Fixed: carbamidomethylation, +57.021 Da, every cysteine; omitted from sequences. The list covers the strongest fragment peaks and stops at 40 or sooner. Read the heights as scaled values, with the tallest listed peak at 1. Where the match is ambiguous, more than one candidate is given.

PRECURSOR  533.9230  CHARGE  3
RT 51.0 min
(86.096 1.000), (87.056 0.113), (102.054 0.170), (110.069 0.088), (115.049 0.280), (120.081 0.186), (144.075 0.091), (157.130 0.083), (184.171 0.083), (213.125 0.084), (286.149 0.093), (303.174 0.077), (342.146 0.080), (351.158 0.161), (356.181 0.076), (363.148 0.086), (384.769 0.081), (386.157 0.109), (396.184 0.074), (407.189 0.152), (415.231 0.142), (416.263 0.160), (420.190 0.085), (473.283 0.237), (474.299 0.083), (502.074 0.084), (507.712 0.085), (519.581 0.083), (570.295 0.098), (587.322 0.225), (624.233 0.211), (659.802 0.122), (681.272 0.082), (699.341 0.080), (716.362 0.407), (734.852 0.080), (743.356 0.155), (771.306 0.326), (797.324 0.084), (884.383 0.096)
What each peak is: L/I immonium = 86.096, y(6)+ = 716.362, b(6)+ = 771.306, b(1)+ = 115.049, y(4)+ = 473.283, y(5)+ = 587.322, b(5)+ = 624.233, F immonium = 120.081, E immonium = 102.054, y(3)+ = 416.263, y(12)++ = 743.356, y(7)++ = 415.231, a(1)+ = 87.056, b(6)++ = 386.157, y(5)-NH3+ = 570.295, b(7)+ = 884.383, y(2)-NH3+ = 286.149, H immonium = 110.069, y(12)-NH3++ = 734.852, y(6)-NH3+ = 699.341, y(2)+ = 303.174
ID: (carb)-ADEHQFIENGLQR 80%

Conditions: The biological material was derived from Haloferax mediterranei ATCC 33500. The sample: strain: R-4 (ATCC 33500); material: membrane fraction (detergent micelles); genotype: wild type; treatment: anaerobic with 50 mM nitrate (denitrifying); time: 6 days anaerobic incubation; medium: 20% salt water with 0.5% yeast extract; extract: Triton X-100 solubilised membrane proteins; method: reversed-phase peptide LC, positive ESI QTOF, Auto MS/MS. Proteolysis: trypsin. Note that fragmentation was by CID.